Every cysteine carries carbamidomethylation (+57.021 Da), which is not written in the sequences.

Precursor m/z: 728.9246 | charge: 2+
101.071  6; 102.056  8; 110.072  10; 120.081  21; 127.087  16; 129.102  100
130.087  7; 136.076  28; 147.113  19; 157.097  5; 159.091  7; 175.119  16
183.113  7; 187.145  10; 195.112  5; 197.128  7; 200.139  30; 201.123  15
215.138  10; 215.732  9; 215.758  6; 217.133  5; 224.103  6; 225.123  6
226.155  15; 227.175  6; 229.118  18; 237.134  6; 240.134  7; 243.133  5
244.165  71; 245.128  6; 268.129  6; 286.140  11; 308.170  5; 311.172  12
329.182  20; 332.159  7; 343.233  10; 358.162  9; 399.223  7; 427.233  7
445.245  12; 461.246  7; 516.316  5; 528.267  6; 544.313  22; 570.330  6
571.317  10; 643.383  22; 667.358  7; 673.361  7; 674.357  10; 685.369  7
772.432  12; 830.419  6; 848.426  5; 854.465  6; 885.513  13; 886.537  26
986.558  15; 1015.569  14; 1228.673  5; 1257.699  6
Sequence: AKELEPFSLVVPK [confident, 99%]
Chemical formula: C69H113N15O19; Theoretical neutral mass: 1455.8337 Da; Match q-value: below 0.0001; Protein match: Dolichyl-diphosphooligosaccharide--protein glycosyltransferase subunit 2 (EmuJ_000365000, A0A068Y2B5); Taxon: Echinococcus multilocularis; Neutral mass: 1455.835 Da; Stretches of unproven order: A1-K2, L4-E5, P6-V10
Annotated peaks:
101.071  6 ?; 102.056  8 imm. E; 110.072  10 ?; 120.081  21 imm. F; 127.087  16 ?; 129.102  100 y1-H2O
130.087  7 y1-NH3; 136.076  28 ?; 147.113  19 y1; 157.097  5 ?; 159.091  7 ?; 175.119  16 ?
183.113  7 b2-NH3; 187.145  10 ?; 195.112  5 ?; 197.128  7 ?; 200.139  30 b2; 201.123  15 ?
215.138  10 ?; 215.732  9 ?; 215.758  6 ?; 217.133  5 ?; 224.103  6 ?; 225.123  6 ?
226.155  15 y2-H2O; 227.175  6 ?; 229.118  18 ?; 237.134  6 ?; 240.134  7 ?; 243.133  5 ?
244.165  71 y2; 245.128  6 ?; 268.129  6 ?; 286.140  11 ?; 308.170  5 ?; 311.172  12 b3-H2O
329.182  20 b3; 332.159  7 int(PFS); 343.233  10 y3; 358.162  9 ?; 399.223  7 ?; 427.233  7 ?
445.245  12 int(PFSL); 461.246  7 ?; 516.316  5 ?; 528.267  6 ?; 544.313  22 int(PFSLV); 570.330  6 ?
571.317  10 ?; 643.383  22 int(PFSLVV); 667.358  7 ?; 673.361  7 ?; 674.357  10 ?; 685.369  7 ?
772.432  12 ?; 830.419  6 ?; 848.426  5 ?; 854.465  6 ?; 885.513  13 ?; 886.537  26 y8
986.558  15 ?; 1015.569  14 ?; 1228.673  5 ?; 1257.699  6 y11

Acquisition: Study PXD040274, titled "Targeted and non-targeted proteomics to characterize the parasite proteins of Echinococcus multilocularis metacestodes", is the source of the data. The sample material stems from Echinococcus multilocularis. The proteins were cleaved with trypsin. Fragmentation mode: HCD.